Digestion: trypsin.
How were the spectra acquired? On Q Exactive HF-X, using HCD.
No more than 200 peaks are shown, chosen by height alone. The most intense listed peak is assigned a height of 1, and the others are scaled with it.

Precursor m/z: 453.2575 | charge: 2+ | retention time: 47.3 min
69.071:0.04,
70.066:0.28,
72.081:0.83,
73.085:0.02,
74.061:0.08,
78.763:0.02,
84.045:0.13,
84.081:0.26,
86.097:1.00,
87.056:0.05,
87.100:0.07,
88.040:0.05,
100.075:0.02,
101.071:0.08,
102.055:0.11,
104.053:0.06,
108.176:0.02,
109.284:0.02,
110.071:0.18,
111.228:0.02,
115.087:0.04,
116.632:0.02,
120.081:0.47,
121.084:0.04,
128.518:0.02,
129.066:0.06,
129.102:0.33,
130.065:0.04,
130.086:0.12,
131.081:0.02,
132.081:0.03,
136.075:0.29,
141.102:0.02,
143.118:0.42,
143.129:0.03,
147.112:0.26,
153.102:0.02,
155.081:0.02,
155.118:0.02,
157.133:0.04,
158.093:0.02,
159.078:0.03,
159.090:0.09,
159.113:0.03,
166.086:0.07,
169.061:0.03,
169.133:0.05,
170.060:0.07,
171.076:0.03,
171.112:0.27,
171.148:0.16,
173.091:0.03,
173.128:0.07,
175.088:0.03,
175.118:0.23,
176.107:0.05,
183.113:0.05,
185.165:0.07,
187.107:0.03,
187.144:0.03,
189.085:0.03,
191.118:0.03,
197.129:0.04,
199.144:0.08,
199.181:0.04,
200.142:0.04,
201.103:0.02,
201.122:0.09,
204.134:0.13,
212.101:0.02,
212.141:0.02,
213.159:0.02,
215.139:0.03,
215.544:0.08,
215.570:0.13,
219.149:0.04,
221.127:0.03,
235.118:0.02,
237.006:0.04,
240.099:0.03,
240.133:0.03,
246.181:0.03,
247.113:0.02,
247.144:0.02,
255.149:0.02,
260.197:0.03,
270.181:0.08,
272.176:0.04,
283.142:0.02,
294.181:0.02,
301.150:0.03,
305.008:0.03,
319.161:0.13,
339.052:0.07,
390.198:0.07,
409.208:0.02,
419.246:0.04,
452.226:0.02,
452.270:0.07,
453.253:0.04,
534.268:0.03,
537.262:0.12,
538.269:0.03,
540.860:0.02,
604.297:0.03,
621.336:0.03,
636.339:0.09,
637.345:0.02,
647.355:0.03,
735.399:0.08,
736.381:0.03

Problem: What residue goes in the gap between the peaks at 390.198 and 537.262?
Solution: Subtraction gives 147.064, which matches the residue mass of phenylalanine (F) (147.068).

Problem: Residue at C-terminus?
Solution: The residue is lysine (K).

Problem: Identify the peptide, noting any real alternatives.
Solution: AVVVFAN(deam)GK, 99%

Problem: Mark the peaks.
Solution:
mz,ion
147.112,y1 +K
204.134,y2 +G
319.161,y3 +N(deam)
390.198,y4 +A
537.262,y5 +F
636.339,y6 +V
735.399,y7 +V
171.112,b2 +AV
270.181,b3 +V
129.102,y1-H2O
130.086,y1-NH3
187.107,y2-NH3
301.150,y3-H2O
153.102,b2-H2O
143.118,a2
72.081,imm. V
84.081,imm. K-NH3
120.081,imm. F
73.085,imm. V iso1
121.084,imm. F iso1
538.269,y5 iso1
637.345,y6 iso1

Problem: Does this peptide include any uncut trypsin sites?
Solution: No missed cleavages.

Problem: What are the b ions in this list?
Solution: b2 and b3.